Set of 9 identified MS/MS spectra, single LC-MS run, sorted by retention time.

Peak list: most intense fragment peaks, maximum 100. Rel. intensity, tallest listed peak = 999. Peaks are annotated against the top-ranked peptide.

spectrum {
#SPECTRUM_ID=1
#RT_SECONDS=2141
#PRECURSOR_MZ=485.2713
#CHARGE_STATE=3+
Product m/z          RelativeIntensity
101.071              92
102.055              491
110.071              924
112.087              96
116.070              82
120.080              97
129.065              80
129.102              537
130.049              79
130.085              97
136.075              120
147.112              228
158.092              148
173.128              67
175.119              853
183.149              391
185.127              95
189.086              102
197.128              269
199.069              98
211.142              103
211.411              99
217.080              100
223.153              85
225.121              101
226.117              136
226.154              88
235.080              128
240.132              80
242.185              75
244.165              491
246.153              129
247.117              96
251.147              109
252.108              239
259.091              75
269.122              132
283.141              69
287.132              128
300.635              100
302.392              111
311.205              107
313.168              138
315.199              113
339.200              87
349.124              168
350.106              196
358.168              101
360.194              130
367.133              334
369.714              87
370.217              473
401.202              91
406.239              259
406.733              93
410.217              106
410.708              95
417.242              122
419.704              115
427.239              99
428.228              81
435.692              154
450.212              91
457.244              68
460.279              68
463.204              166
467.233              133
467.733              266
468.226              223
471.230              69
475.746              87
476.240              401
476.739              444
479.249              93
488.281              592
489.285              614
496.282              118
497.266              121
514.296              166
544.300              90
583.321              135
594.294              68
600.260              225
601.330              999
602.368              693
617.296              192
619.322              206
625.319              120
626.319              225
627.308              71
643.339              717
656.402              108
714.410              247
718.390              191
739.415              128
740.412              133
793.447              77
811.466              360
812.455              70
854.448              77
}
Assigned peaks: y1 (147.112) | y2 (244.165) | y3 (315.199) | y5 (544.300) | y6 (601.330) | y7 (714.410) | y8 (811.466) | y8++ (406.239) | b2 (242.185) | b5 (514.296) | b6 (643.339) | b8++ (427.239) | y1-H2O (129.102) | y1-NH3 (130.085) | y2-H2O (226.154) | y6-H2O (583.321) | y8-H2O (793.447) | b5-H2O (496.282) | b5-NH3 (497.266) | b6-H2O (625.319) | b6-NH3 (626.319) | b6-H2O++ (313.168) | int GTQ-H2O (269.122) | int GTQ (287.132) | int GTQA (358.168) | imm Q (101.071) | imm E (102.055)
Putative peptide: KLANSEPIGTQAPK
Confidence: 0.99
Alternatives: -
PTMs: none; Calculated monoisotopic mass: 1452.7936 Da; Error: -1.1 ppm; Intensity explained: 33%

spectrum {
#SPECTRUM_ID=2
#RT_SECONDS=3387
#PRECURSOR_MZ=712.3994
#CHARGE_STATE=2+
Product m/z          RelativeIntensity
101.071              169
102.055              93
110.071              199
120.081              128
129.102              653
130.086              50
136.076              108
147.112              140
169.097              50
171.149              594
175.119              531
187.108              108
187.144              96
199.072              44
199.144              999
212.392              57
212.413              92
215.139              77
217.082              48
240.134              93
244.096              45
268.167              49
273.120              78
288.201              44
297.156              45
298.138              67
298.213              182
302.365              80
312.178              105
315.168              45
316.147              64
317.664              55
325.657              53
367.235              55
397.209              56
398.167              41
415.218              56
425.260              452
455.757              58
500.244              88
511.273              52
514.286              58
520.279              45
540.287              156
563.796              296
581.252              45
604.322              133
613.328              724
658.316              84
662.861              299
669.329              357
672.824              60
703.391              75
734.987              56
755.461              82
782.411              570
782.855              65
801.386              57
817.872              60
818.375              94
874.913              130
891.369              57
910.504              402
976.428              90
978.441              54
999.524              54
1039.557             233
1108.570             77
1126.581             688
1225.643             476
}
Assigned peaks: y1 (175.119) | y2 (312.178) | y3 (425.260) | y4 (540.287) | y5 (669.329) | y6 (782.411) | y7 (910.504) | y7++ (455.757) | y8 (1039.557) | y8++ (520.279) | y9 (1126.581) | y9++ (563.796) | y10 (1225.643) | y10++ (613.328) | y11++ (662.861) | b2 (199.144) | b3 (298.213) | b5 (514.286) | b7 (755.461) | b9 (999.524) | y8-H2O++ (511.273) | y9-H2O (1108.570) | y10-H2O++ (604.322) | b4-H2O (367.235) | a2 (171.149) | parent-H2O++ (703.391) | int VS-H2O (169.097) | int VS (187.108) | int SE-H2O (199.072) | int SE (217.082) | int VSE-H2O (298.138) | int VSE (316.147) | int VVSE (415.218) | imm E (102.055) | imm H (110.071)
Putative peptide: VVVSEKLEDLHR
Confidence: 0.99
Alternatives: -
PTMs: none; Calculated monoisotopic mass: 1422.7831 Da; Error: +0.8 ppm; Intensity explained: 73%; Protein match: Spectrin beta chain (Sptbn2, Q68FG2)

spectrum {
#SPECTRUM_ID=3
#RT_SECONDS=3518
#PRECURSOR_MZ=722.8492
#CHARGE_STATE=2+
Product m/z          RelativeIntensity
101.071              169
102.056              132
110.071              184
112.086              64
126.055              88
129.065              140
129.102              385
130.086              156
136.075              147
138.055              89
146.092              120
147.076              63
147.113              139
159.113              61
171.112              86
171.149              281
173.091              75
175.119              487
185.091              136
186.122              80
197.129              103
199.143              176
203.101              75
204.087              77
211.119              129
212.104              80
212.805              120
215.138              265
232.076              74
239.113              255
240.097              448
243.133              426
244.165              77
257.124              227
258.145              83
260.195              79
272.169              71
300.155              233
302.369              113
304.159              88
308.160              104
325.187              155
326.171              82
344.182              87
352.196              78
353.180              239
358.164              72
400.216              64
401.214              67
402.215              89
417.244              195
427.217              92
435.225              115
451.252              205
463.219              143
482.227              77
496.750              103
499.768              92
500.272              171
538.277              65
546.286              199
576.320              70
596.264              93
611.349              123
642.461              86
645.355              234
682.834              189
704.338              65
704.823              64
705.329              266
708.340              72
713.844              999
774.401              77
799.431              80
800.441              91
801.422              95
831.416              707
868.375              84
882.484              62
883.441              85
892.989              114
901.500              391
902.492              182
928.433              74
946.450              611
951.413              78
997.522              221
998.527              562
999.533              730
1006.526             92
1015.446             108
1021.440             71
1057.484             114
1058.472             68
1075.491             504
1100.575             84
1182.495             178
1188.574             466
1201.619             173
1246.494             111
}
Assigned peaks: y1 (175.119) | y2 (304.159) | y3 (417.244) | y4 (546.286) | y5 (645.355) | y6 (774.401) | y7 (831.416) | y8 (946.450) | y9 (1075.491) | y10 (1188.574) | b2 (257.124) | y3-NH3 (400.216) | y8-H2O (928.433) | y9-H2O (1057.484) | y9-NH3 (1058.472) | b2-H2O (239.113) | b2-NH3 (240.097) | b3-H2O (352.196) | b3-NH3 (353.180) | b4-NH3 (482.227) | b5-H2O (596.264) | a1 (101.071) | parent-H2O++ (713.844) | int LED (358.164) | imm E (102.056) | imm R-NH3 (112.086)
Putative peptide: QQLEDGEVEIER
Confidence: 0.99
Alternatives: -
PTMs: none; Calculated monoisotopic mass: 1443.6842 Da; Error: -0.2 ppm; Intensity explained: 39%
Probable co-eluting peptide: LETTPTTSPLPER (2+, m/z 721.38): b2 (243.133) | b3 (344.182) | y3 (401.214) | y5 (611.349) | y7 (799.431) | y9 (997.522)

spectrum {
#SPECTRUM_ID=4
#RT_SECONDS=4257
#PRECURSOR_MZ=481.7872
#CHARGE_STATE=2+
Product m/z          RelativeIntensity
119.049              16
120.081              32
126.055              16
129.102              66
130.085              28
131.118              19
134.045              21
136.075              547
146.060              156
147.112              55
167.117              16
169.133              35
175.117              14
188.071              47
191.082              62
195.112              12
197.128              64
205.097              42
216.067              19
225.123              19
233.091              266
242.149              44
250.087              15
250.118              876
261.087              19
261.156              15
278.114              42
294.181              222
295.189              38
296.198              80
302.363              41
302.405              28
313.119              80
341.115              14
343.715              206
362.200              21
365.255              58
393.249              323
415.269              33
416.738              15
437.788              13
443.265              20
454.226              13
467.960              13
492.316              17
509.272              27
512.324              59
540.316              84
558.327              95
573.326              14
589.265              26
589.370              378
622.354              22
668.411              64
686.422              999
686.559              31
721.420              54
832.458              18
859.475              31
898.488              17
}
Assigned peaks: y1 (147.112) | y3 (261.156) | y4 (362.200) | y5 (509.272) | y6 (622.354) | y7 (721.420) | b2 (242.149) | y1-H2O (129.102) | y1-NH3 (130.085) | y8-NH3 (832.458) | y8-NH3++ (416.738) | b2-NH3 (225.123) | imm F (120.081)
Putative peptide: IQVIFTGGK
Confidence: 0.90
Alternatives: -
PTMs: none; Calculated monoisotopic mass: 961.5597 Da; Error: +0.2 ppm; Intensity explained: 7%

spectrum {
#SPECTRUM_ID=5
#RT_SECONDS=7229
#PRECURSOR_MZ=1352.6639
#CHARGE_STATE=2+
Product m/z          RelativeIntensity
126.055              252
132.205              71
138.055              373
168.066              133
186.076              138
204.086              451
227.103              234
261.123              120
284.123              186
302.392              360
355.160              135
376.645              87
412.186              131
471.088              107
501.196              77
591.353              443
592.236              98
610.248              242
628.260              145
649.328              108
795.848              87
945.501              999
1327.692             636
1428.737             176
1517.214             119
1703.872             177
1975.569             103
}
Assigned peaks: y5 (591.353) | y8 (945.501) | y12 (1327.692) | y13 (1428.737) | y15 (1703.872) | b5 (412.186) | b7 (628.260) | b7-H2O (610.248) | int PE (227.103) | int PY (261.123) | int GPE (284.123) | int PEQ (355.160) | int PYIFQ (649.328)
Putative peptide: GAGPESEPYIFQTPEGVPEQPSFLK
Confidence: 0.90
Alternatives: -
PTMs: none; Calculated monoisotopic mass: 2703.3068 Da; Error: +2.4 ppm; Intensity explained: 60%

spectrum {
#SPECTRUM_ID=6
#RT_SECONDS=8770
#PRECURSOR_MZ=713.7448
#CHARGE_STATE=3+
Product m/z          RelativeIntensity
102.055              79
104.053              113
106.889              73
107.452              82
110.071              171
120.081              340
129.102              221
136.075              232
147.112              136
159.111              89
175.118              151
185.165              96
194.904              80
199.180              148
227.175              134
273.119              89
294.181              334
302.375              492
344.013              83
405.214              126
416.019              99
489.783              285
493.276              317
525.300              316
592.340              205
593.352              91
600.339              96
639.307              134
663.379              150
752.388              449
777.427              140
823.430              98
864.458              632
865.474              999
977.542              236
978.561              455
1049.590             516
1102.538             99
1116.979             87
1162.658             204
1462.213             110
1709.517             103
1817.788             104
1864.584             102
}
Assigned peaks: y1 (147.112) | y2 (294.181) | y4 (493.276) | y5 (592.340) | y6 (663.379) | y7 (777.427) | y8 (864.458) | y9 (977.542) | b6 (639.307) | b7 (752.388) | b8 (865.474) | b9 (978.561) | b9++ (489.783) | b10 (1049.590) | b10++ (525.300) | y1-H2O (129.102) | a2 (159.111) | int II-CO (199.180) | int II (227.175) | int SNA (273.119) | imm E (102.055) | imm H (110.071) | imm F (120.081) | y5 13C (593.352)
Putative peptide: SVVHSEIIIALLSNAVAQFK
Confidence: 0.99
Alternatives: -
PTMs: none; Calculated monoisotopic mass: 2138.2099 Da; Error: +1.2 ppm; Intensity explained: 72%; Protein match: Trafficking protein particle complex subunit 11 (Trappc11, B2RXC1)

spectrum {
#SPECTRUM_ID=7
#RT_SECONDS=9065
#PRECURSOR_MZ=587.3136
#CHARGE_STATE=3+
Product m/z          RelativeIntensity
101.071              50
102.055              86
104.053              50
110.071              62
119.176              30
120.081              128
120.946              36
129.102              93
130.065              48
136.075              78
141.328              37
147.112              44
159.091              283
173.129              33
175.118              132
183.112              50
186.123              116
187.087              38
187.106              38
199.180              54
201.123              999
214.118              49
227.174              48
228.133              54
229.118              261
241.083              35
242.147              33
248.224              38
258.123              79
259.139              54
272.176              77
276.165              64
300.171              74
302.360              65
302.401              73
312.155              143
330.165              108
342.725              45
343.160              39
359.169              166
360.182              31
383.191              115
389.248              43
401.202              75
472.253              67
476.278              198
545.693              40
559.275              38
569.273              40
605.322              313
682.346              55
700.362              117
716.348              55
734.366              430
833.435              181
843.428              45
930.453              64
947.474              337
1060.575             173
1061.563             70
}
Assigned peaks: y1 (175.118) | y2 (276.165) | y3 (389.248) | y4 (476.278) | y5 (605.322) | y6 (734.366) | y7 (833.435) | y8 (947.474) | b2 (229.118) | b3 (330.165) | b4 (401.202) | b6 (700.362) | y2-NH3 (259.139) | y3-H2O++ (186.123) | y6-H2O (716.348) | y6-NH3++ (359.169) | y8-NH3 (930.453) | b3-H2O (312.155) | b4-H2O (383.191) | b5-H2O (569.273) | b6-H2O (682.346) | a2 (201.123) | int LI-CO (199.180) | int NV (214.118) | int LI (227.174) | int IN (228.133) | int AW (258.123) | int WL-CO (272.176) | int WL (300.171) | int NVE (343.160) | int ITAW (472.253) | imm E (102.055) | imm W (159.091)
Putative peptide: DITAWLINVEESLTR
Confidence: 0.99
Alternatives: -
PTMs: none; Calculated monoisotopic mass: 1758.9152 Da; Error: +2.1 ppm; Intensity explained: 77%; Protein match: Nesprin-1 (Syne1, Q6ZWR6)

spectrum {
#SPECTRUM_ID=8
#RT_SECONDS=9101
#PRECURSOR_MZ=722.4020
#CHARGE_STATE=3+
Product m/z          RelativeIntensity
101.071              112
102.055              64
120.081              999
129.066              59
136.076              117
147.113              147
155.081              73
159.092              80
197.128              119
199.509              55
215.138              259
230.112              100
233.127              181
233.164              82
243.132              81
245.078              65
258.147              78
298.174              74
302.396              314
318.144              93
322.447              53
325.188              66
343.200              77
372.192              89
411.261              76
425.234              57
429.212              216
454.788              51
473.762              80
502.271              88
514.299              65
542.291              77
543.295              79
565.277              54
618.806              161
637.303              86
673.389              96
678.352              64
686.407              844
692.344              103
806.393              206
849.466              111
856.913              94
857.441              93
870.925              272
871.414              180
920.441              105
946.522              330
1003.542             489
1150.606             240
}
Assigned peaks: y1 (147.113) | y6 (686.407) | y7 (849.466) | y7++ (425.234) | y8 (946.522) | y8++ (473.762) | y9 (1003.542) | y9++ (502.271) | y10 (1150.606) | b2 (243.132) | b6 (673.389) | y2-H2O (258.147) | b3-H2O (372.192) | b4-H2O (429.212) | b5-H2O (542.291) | a1 (102.055) | a2 (215.138) | int GP (155.081) | int TQ (230.112) | int PSL (298.174) | int GPY (318.144) | int LTQ-H2O (325.188) | int LTQ (343.200) | int PSLL (411.261) | imm Q (101.071) | imm F (120.081) | imm Y (136.076)
Putative peptide: ELFGLLTQLFGPYPSLLEK
Confidence: 0.90
Alternatives: -
PTMs: none; Calculated monoisotopic mass: 2164.1820 Da; Error: +1.0 ppm; Intensity explained: 66%; Protein match: Dedicator of cytokinesis protein 3 (Dock3, Q8CIQ7)

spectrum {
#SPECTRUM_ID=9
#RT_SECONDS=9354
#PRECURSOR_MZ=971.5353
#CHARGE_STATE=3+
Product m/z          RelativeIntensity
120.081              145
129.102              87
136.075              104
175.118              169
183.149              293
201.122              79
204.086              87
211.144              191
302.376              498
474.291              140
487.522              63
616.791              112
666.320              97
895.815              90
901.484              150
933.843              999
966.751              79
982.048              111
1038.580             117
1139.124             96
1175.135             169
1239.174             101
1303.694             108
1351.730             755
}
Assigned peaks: y1 (175.118) | y8++ (474.291) | y17++ (982.048) | y18++ (1038.580) | y20++ (1139.124) | y22++ (1239.174) | y25++ (1351.730) | y25+++ (901.484) | y26+++ (933.843) | b2 (211.144) | a2 (183.149) | int TV (201.122) | imm F (120.081)
Putative peptide: IPPGAEASNILVGELEFLDRTVVAFVR
Confidence: 0.90
Alternatives: -
PTMs: none; Calculated monoisotopic mass: 2911.5807 Da; Error: +1.1 ppm; Intensity explained: 69%

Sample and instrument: The study covers Mus musculus and Rattus norvegicus. Conditions of this sample: material: brain membrane fraction; treatment: none (input membranes); method: Q Exactive HF-X, HCD top25. The proteins were cleaved with trypsin. Spectra were acquired by HCD fragmentation.